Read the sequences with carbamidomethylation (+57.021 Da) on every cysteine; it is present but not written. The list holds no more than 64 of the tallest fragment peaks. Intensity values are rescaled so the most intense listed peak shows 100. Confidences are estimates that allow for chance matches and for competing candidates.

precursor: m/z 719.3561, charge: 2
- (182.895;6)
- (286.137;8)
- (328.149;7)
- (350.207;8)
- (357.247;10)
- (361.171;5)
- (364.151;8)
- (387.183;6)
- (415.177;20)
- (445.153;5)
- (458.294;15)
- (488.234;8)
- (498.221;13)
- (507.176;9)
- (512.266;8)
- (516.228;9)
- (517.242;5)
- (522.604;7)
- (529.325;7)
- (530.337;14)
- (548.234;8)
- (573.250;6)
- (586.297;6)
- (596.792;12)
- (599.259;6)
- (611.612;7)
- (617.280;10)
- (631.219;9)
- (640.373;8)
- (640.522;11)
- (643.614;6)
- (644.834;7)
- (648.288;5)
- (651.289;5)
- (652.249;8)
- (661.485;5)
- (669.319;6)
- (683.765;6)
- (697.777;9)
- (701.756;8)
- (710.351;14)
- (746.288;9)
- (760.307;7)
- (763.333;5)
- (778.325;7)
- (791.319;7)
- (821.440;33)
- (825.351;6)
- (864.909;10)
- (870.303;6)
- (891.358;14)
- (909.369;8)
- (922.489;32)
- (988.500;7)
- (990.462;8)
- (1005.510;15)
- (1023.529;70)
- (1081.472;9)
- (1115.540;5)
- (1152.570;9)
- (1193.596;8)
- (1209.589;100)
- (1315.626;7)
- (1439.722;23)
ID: DIGETTYEATPLK
Estimated probability: 99%
PTMs: none; Elemental formula: C63H100N14O24; Calculated mass: 1436.7035 Da; Mass error: -4.1 ppm; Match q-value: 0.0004; Residues the ladder does not order: D1-I2, Y7-E8, P11-K13
Marked peaks:
- (182.895;6) [none]
- (286.137;8) [b3]
- (328.149;7) [none]
- (350.207;8) [none]
- (357.247;10) [y3]
- (361.171;5) [none]
- (364.151;8) [none]
- (387.183;6) [a4]
- (415.177;20) [b4]
- (445.153;5) [none]
- (458.294;15) [y4]
- (488.234;8) [a5]
- (498.221;13) [b5-H2O]
- (507.176;9) [none]
- (512.266;8) [y9++]
- (516.228;9) [b5]
- (517.242;5) [none]
- (522.604;7) [none]
- (529.325;7) [y5]
- (530.337;14) [none]
- (548.234;8) [none]
- (573.250;6) [none]
- (586.297;6) [none]
- (596.792;12) [y11-NH3++]
- (599.259;6) [b6-H2O]
- (611.612;7) [none]
- (617.280;10) [b6]
- (631.219;9) [none]
- (640.373;8) [y6-H2O]
- (640.522;11) [none]
- (643.614;6) [none]
- (644.834;7) [none]
- (648.288;5) [none]
- (651.289;5) [none]
- (652.249;8) [none]
- (661.485;5) [none]
- (669.319;6) [none]
- (683.765;6) [none]
- (697.777;9) [none]
- (701.756;8) [none]
- (710.351;14) [parent-H2O++]
- (746.288;9) [none]
- (760.307;7) [none]
- (763.333;5) [none]
- (778.325;7) [none]
- (791.319;7) [none]
- (821.440;33) [y7]
- (825.351;6) [none]
- (864.909;10) [none]
- (870.303;6) [none]
- (891.358;14) [b8-H2O]
- (909.369;8) [b8]
- (922.489;32) [y8]
- (988.500;7) [none]
- (990.462;8) [none]
- (1005.510;15) [y9-H2O]
- (1023.529;70) [y9]
- (1081.472;9) [b10]
- (1115.540;5) [none]
- (1152.570;9) [y10]
- (1193.596;8) [none]
- (1209.589;100) [y11]
- (1315.626;7) [none]
- (1439.722;23) [none]

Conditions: Proteins were proteolysed with trypsin. Measurements were performed with timsTOF Pro as the instrument.